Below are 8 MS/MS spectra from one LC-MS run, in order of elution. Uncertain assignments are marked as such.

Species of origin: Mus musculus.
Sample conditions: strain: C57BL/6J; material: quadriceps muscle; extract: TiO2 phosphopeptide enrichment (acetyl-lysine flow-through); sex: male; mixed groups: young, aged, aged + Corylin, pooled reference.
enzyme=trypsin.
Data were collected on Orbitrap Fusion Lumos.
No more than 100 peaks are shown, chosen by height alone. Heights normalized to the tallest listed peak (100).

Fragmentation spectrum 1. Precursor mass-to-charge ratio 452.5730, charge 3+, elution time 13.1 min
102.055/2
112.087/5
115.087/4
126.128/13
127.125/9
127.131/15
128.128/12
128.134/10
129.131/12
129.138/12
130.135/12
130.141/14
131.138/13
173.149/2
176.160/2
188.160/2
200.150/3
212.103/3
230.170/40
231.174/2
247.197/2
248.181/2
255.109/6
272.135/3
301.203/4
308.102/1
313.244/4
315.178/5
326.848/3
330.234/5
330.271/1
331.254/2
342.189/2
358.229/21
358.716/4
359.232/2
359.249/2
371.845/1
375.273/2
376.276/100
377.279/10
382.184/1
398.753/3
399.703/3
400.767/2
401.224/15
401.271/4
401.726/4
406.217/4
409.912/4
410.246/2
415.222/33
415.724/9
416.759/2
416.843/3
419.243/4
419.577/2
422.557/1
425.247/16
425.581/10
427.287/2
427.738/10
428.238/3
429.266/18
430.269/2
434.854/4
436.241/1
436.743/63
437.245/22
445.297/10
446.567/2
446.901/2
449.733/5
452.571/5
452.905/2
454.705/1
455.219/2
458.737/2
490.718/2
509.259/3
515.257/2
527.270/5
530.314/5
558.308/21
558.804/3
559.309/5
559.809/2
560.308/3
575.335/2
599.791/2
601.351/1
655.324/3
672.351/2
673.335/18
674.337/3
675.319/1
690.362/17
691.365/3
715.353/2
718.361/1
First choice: (+229.16)-QAEDRC(+47.98)K(+229.16) 90%
Calculated mass: 1354.6917 Da | Cleavages seen: 6 of 6
Assignments:
y(1)+ 376.276
y(2)+ 527.270
y(3)++ 342.189
y(4)++ 399.703
b(1)+ 358.229
b(2)+ 429.266
b(3)+ 558.308
b(4)+ 673.335
b(5)++ 415.222
b(6)++ 490.718
y(1)-NH3+ 359.249
y(2)-H2O+ 509.259
y(5)-H2O++ 455.219
b(4)-H2O+ 655.324
b(5)-H2O++ 406.217
a(1)+ 330.234
a(2)+ 401.271
a(3)+ 530.314
precursor-H2O+++ 446.567
precursor+++ 452.571
int. DR 272.135
int. RC(+47.98) 308.102
Imm-E 102.055
Imm-R-NH3 112.087
cleaved tag 230.170
tag reporter 126.128
tag reporter 127.125
tag reporter 127.131
tag reporter 128.128
tag reporter 128.134
tag reporter 129.131
tag reporter 129.138
tag reporter 130.135
tag reporter 130.141
tag reporter 131.138
cleaved tag isotope 231.174
b(1)+ isotope 359.232
y(1)+ isotope 377.279
b(5)++ isotope 415.724
b(2)+ isotope 430.269
precursor-H2O+++ isotope 446.901
precursor+++ isotope 452.905
b(3)+ isotope 559.309
b(3)+ 2nd isotope 560.308
b(4)+ isotope 674.337

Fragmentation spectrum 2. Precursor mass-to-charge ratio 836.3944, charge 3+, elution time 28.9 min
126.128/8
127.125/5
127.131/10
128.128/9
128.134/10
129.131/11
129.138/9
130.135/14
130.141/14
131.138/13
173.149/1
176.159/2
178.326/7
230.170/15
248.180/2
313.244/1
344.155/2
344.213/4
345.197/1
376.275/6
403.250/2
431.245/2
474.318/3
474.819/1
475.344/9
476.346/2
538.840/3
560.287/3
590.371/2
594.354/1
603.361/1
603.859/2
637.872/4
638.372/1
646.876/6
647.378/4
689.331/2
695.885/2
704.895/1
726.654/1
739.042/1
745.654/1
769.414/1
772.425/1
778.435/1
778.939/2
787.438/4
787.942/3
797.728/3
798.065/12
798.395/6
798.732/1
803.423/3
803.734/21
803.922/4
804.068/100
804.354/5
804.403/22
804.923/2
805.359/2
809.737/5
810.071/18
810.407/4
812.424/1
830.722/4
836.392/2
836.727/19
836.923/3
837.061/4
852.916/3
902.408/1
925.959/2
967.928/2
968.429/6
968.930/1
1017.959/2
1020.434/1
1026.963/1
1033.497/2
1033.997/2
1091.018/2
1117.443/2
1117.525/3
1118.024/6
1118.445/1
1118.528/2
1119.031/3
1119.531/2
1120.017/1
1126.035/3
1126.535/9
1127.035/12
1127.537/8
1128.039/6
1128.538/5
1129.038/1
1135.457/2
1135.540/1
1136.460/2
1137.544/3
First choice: (+229.16)-NSQEDSEDS(+79.97)EEK(+229.16)DVK(+229.16) via the M+1 peak 35%; or (+229.16)-NSQEDS(+79.97)EDSEEK(+229.16)DVK(+229.16) via the M+1 peak 25%; or (+229.16)-N(+0.98)S(+79.97)QEDSEDSEEK(+229.16)DVK(+229.16) 15%; or (+229.16)-NS(+79.97)Q(+0.98)EDSEDSEEK(+229.16)DVK(+229.16) 10%
Assignments under the best match:
y(1)+ 376.275
y(2)+ 475.344
y(3)+ 590.371
y(4)++ 474.318
y(5)++ 538.840
y(6)++ 603.361
b(1)+ 344.213
b(2)+ 431.245
y(6)-H2O++ 594.354
y(7)-H3PO4++ 637.872
y(10)-H3PO4++ 803.423
b(8)-NH3+ 1117.443
a(2)+ 403.250
cleaved tag 230.170
tag reporter 126.128
tag reporter 127.125
tag reporter 127.131
tag reporter 128.128
tag reporter 128.134
tag reporter 129.131
tag reporter 129.138
tag reporter 130.135
tag reporter 130.141
tag reporter 131.138
y(4)++ isotope 474.819
y(2)+ isotope 476.346
y(6)++ isotope 603.859
y(7)-H3PO4++ isotope 638.372
y(10)-H3PO4++ isotope 803.922
b(8)-NH3+ isotope 1118.445

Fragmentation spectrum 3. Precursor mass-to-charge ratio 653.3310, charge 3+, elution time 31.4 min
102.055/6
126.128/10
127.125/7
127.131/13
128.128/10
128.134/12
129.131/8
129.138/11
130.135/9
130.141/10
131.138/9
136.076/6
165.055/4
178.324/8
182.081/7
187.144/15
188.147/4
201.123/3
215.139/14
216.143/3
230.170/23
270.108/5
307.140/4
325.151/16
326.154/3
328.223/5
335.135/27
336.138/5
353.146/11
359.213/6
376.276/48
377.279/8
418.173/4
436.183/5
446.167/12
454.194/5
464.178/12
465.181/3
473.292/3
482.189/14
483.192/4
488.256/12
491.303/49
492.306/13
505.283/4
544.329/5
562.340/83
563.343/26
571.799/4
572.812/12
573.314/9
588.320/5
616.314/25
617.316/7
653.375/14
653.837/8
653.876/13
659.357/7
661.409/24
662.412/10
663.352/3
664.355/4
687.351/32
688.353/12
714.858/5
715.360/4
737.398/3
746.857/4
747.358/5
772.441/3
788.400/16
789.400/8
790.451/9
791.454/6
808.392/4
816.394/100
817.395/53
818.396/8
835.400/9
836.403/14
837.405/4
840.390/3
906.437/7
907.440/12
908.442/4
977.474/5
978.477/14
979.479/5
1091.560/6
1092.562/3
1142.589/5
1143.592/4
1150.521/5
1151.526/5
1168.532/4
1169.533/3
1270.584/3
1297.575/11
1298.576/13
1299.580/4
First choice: (+229.16)-EEQAEPDGT(-18.01)EVADK(+229.16) 60%; or (+229.16)-EEQAEPD(-18.01)GTEVADK(+229.16) 25%
Same sequence; the site is what is uncertain.
Assignments under the best match:
y(1)+ 376.276
y(2)+ 491.303
y(3)+ 562.340
y(4)+ 661.409
y(5)+ 790.451
y(9)+ 1142.589
y(9)++ 571.799
b(1)+ 359.213
b(2)+ 488.256
b(3)+ 616.314
b(4)+ 687.351
b(5)+ 816.394
b(9)+ 1168.532
b(10)+ 1297.575
y(2)-H2O+ 473.292
y(3)-H2O+ 544.329
y(5)-H2O+ 772.441
b(9)-H2O+ 1150.521
a(3)+ 588.320
a(4)+ 659.357
a(5)+ 788.400
int. PDG 270.108
int. PDGT(-18.01) 353.146
int. PDGT(-18.01)E 482.189
Imm-E 102.055
cleaved tag 230.170
tag reporter 126.128
tag reporter 127.125
tag reporter 127.131
tag reporter 128.128
tag reporter 128.134
tag reporter 129.131
tag reporter 129.138
tag reporter 130.135
tag reporter 130.141
tag reporter 131.138
y(1)+ isotope 377.279
int. PDGT(-18.01)E isotope 483.192
y(2)+ isotope 492.306
y(3)+ isotope 563.343
b(3)+ isotope 617.316
y(4)+ isotope 662.412
b(4)+ isotope 688.353
a(5)+ isotope 789.400
y(5)+ isotope 791.454
b(5)+ isotope 817.395
b(5)+ 2nd isotope 818.396
y(9)+ isotope 1143.592
b(9)-H2O+ isotope 1151.526
b(9)+ isotope 1169.533
b(10)+ isotope 1298.576
b(10)+ 2nd isotope 1299.580

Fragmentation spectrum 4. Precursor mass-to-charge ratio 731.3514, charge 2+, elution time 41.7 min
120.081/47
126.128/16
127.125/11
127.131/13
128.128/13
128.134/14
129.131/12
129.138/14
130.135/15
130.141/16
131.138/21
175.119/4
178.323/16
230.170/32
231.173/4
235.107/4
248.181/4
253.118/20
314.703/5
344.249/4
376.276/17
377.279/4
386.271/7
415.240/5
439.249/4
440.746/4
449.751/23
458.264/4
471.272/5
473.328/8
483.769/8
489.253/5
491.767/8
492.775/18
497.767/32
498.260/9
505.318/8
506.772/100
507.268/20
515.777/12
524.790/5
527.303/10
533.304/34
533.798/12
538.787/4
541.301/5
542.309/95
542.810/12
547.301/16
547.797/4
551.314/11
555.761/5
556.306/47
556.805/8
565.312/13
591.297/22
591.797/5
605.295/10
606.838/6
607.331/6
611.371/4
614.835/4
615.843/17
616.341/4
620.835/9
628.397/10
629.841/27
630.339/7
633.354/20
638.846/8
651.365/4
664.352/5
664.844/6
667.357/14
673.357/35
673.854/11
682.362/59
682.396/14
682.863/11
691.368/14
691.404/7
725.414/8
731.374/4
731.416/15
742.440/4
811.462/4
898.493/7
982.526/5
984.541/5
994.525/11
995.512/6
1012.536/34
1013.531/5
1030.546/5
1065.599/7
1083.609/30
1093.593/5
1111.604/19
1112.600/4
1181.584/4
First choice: (+229.16)-RIEGGSS(+79.97)NVFS 98%
Calculated mass: 1460.6864 Da | Cleavages seen: 6 of 10
Assignments:
y(2)+ 253.118
b(1)+ 386.271
b(3)+ 628.397
b(5)+ 742.440
b(6)++ 415.240
b(8)++ 555.761
b(9)++ 605.295
y(2)-H2O+ 235.107
b(3)-NH3+ 611.371
b(5)-NH3+ 725.414
b(6)-H2O+ 811.462
b(7)-H3PO4+ 898.493
b(7)-H3PO4++ 449.751
b(8)-H3PO4+ 1012.536
b(8)-H3PO4++ 506.772
b(9)-H3PO4+ 1111.604
b(9)-H3PO4++ 556.306
b(10)-H3PO4++ 629.841
precursor-H3PO4++ 682.362
Imm-F 120.081
cleaved tag 230.170
tag reporter 126.128
tag reporter 127.125
tag reporter 127.131
tag reporter 128.128
tag reporter 128.134
tag reporter 129.131
tag reporter 129.138
tag reporter 130.135
tag reporter 130.141
tag reporter 131.138
cleaved tag isotope 231.173
b(9)-H3PO4++ isotope 556.805
b(10)-H3PO4++ isotope 630.339
precursor-H3PO4++ isotope 682.863
b(8)-H3PO4+ isotope 1013.531
b(9)-H3PO4+ isotope 1112.600

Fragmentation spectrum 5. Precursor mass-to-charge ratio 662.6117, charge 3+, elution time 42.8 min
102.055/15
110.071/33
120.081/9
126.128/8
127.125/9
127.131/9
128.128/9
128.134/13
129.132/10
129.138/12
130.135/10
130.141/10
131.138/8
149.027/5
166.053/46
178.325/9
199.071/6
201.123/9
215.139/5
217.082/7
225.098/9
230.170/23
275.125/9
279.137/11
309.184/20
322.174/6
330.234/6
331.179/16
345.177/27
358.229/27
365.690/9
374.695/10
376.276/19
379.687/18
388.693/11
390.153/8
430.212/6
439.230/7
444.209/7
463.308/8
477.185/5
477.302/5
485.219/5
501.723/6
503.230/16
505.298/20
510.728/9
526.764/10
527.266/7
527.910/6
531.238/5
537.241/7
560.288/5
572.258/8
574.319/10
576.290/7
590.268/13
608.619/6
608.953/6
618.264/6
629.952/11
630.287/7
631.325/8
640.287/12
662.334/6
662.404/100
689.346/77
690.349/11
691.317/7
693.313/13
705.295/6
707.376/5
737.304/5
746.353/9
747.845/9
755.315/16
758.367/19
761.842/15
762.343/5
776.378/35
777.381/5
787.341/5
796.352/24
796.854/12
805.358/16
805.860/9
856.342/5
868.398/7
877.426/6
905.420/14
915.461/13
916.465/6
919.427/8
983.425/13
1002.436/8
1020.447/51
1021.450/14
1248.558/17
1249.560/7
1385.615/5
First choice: (+229.16)-GAFS(+79.97)DSEDIDHHSLM(+15.99) 99%
Calculated mass: 1984.8077 Da | Cleavages seen: 9 of 14
Assignments:
y(1)+ 166.053
y(2)+ 279.137
y(4)+ 503.230
y(5)+ 640.287
y(6)+ 755.315
y(7)+ 868.398
y(8)+ 983.425
b(2)+ 358.229
b(3)+ 505.298
y(2)-CH4SO+ 215.139
y(4)-CH4SO+ 439.230
y(4)-H2O+ 485.219
y(5)-CH4SO+ 576.290
y(6)-CH4SO+ 691.317
y(6)-H2O+ 737.304
y(8)-CH4SO+ 919.427
b(4)-H3PO4+ 574.319
b(5)-H3PO4+ 689.346
b(6)-H3PO4+ 776.378
b(6)-H2O+ 856.342
b(7)-H3PO4+ 905.420
b(8)-H3PO4+ 1020.447
b(10)-H3PO4+ 1248.558
b(11)-H3PO4+ 1385.615
b(11)-H3PO4++ 693.313
b(12)-H3PO4++ 761.842
b(13)-H3PO4++ 805.358
a(2)+ 330.234
a(3)+ 477.302
precursor-H3PO4+++ 629.952
int. SE-H2O 199.071
int. SL 201.123
int. SE 217.082
int. HS 225.098
int. HH 275.125
int. DHH 390.153
int. DHHS 477.185
Imm-E 102.055
Imm-H 110.071
Imm-F 120.081
cleaved tag 230.170
tag reporter 126.128
tag reporter 127.125
tag reporter 127.131
tag reporter 128.128
tag reporter 128.134
tag reporter 129.132
tag reporter 129.138
tag reporter 130.135
tag reporter 130.141
tag reporter 131.138
precursor-H3PO4+++ isotope 630.287
b(5)-H3PO4+ isotope 690.349
b(12)-H3PO4++ isotope 762.343
b(6)-H3PO4+ isotope 777.381
b(13)-H3PO4++ isotope 805.860
b(8)-H3PO4+ isotope 1021.450
b(10)-H3PO4+ isotope 1249.560

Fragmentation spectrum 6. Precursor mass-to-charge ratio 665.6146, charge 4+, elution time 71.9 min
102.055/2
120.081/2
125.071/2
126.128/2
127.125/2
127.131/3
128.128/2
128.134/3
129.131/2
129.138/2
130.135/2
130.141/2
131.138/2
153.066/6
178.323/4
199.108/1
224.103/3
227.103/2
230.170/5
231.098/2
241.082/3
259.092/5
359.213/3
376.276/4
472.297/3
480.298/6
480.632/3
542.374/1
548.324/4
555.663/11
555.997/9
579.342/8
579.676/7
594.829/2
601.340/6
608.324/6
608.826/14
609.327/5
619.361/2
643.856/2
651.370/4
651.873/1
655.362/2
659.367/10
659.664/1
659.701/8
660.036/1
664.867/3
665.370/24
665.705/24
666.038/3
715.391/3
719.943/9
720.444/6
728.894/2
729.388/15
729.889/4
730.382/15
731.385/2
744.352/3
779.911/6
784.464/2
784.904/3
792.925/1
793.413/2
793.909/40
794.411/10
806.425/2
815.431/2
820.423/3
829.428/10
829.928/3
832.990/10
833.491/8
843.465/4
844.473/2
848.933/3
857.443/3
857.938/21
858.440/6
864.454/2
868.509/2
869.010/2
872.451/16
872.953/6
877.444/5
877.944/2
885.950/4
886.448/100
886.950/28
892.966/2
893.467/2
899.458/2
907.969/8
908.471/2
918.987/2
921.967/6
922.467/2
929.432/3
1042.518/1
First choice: (+229.16)-LIES(+79.97)K(+229.16)EAFQEALAAAGDK(+229.16) via the M+1 peak 90%
Calculated mass: 2657.4286 Da | Cleavages seen: 8 of 17
Assignments:
y(1)+ 376.276
y(3)+ 548.324
y(4)+ 619.361
b(7)++ 655.362
b(8)++ 728.894
b(9)++ 792.925
b(10)++ 857.443
b(11)++ 892.966
b(10)-NH3++ 848.933
Imm-E 102.055
Imm-F 120.081
cleaved tag 230.170
tag reporter 126.128
tag reporter 127.125
tag reporter 127.131
tag reporter 128.128
tag reporter 128.134
tag reporter 129.131
tag reporter 129.138
tag reporter 130.135
tag reporter 130.141
tag reporter 131.138
b(10)++ isotope 857.938
b(10)++ 2nd isotope 858.440
b(11)++ isotope 893.467

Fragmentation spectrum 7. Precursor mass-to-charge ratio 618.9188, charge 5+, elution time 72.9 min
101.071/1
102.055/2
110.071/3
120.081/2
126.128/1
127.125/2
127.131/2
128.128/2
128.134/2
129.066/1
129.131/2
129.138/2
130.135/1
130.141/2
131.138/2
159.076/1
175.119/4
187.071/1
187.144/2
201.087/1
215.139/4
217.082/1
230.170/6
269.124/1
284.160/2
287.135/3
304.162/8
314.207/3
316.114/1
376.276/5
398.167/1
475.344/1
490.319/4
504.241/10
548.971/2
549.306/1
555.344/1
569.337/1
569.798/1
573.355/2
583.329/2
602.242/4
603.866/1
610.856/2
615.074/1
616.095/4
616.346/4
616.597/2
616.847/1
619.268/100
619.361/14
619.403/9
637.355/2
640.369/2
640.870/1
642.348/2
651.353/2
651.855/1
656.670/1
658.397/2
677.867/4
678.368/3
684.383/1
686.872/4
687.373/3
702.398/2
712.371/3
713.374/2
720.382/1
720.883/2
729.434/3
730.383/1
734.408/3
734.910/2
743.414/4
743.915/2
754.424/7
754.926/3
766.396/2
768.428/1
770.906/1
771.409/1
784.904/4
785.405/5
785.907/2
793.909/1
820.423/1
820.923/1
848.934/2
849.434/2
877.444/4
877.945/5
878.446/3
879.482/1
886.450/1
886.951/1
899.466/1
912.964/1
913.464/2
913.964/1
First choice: no peptide assigned

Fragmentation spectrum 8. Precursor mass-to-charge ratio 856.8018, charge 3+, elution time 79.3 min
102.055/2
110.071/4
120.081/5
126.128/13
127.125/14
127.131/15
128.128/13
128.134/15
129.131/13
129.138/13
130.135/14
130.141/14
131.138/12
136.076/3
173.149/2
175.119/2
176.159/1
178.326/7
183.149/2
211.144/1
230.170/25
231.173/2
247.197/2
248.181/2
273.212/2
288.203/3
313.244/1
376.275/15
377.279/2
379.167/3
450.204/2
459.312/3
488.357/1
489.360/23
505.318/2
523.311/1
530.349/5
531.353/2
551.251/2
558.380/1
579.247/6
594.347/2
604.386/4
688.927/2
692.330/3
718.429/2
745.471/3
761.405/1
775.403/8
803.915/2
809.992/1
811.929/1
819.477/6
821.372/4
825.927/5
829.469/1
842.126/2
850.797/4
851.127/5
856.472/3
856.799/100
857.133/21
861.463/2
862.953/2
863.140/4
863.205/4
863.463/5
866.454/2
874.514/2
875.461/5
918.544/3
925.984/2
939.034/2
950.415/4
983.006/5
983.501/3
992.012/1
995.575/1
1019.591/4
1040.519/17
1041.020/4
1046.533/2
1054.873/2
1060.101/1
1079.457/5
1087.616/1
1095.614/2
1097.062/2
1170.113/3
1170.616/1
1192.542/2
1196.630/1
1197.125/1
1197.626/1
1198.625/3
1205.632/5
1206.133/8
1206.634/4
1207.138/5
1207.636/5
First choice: (+229.16)-C(+45.99)AELEEELK(+229.16)TVTNN(+0.98)LK(+229.16) 99%
Calculated mass: 2567.3795 Da | Cleavages seen: 15 of 15
Assignments:
y(1)+ 376.275
y(2)+ 489.360
y(3)+ 604.386
y(4)+ 718.429
y(5)+ 819.477
y(6)+ 918.544
y(7)+ 1019.591
y(8)++ 688.927
y(9)++ 745.471
y(10)++ 809.992
y(11)++ 874.514
y(12)++ 939.034
y(13)++ 995.575
y(14)++ 1060.101
y(15)++ 1095.614
b(1)+ 379.167
b(2)+ 450.204
b(3)+ 579.247
b(4)+ 692.330
b(5)+ 821.372
b(6)+ 950.415
b(7)+ 1079.457
b(8)+ 1192.542
b(9)++ 775.403
b(10)++ 825.927
b(11)++ 875.461
b(12)++ 925.984
b(13)++ 983.006
b(14)++ 1040.519
b(15)++ 1097.062
b(11)-H2O++ 866.454
a(3)+ 551.251
precursor-H2O+++ 850.797
precursor+++ 856.799
int. K(+229.16)T 459.312
int. K(+229.16)TV 558.380
Imm-E 102.055
cleaved tag 230.170
tag reporter 126.128
tag reporter 127.125
tag reporter 127.131
tag reporter 128.128
tag reporter 128.134
tag reporter 129.131
tag reporter 129.138
tag reporter 130.135
tag reporter 130.141
tag reporter 131.138
cleaved tag isotope 231.173
y(1)+ isotope 377.279
precursor-H2O+++ isotope 851.127
precursor+++ isotope 857.133
b(13)++ isotope 983.501
b(14)++ isotope 1041.020